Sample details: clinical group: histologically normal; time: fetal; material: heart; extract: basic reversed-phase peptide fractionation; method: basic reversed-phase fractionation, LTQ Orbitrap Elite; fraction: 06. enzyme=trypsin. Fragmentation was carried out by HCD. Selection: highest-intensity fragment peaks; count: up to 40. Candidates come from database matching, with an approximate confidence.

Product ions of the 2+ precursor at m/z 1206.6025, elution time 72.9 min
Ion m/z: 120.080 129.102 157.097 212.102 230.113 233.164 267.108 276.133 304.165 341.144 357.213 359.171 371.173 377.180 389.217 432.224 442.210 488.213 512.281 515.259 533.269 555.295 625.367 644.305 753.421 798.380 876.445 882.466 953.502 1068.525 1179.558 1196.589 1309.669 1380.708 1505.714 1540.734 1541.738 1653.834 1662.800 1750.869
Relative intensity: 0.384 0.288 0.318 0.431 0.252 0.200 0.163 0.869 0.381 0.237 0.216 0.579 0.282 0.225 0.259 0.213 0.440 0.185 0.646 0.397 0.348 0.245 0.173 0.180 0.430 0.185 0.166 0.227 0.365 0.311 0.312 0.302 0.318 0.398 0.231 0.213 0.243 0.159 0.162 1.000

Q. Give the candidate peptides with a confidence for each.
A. [Carbamyl]-LFQTEPLC[Carbamidomethyl]AIQDAEGAIHEVK
Confidence: very strong

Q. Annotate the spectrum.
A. 512.281 [y4] | 625.367 [y5] | 753.421 [y7] | 882.466 [y8] | 953.502 [y9] | 1068.525 [y10] | 1196.589 [y11] | 1309.669 [y12] | 1380.708 [y13] | 1540.734 [y14] | 1653.834 [y15] | 1750.869 [y16] | 157.097 [b1] | 304.165 [b2] | 432.224 [b3] | 533.269 [b4] | 357.213 [y3-H2O] | 1179.558 [y11-NH3] | 515.259 [b4-H2O] | 644.305 [b5-H2O] | 129.102 [a1] | 212.102 [internal-QT-H2O] | 230.113 [internal-QT] | 267.108 [internal-HE] | 276.133 [internal-FQ] | 359.171 [internal-FQT-H2O] | 371.173 [internal-PLC[Carbamidomethyl]] | 377.180 [internal-FQT] | 442.210 [internal-PLC[Carbamidomethyl]A] | 555.295 [internal-PLC[Carbamidomethyl]AI] | 120.080 [imm F] | 1541.738 [y14 isotope]

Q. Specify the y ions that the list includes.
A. y4, y5, y7, y8, y9, y10, y11, y12, y13, y14, y15 and y16.

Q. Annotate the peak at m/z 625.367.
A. The peak at m/z 625.367 belongs to y5, i.e. the last 5 residues (IHEVK), charge 1+.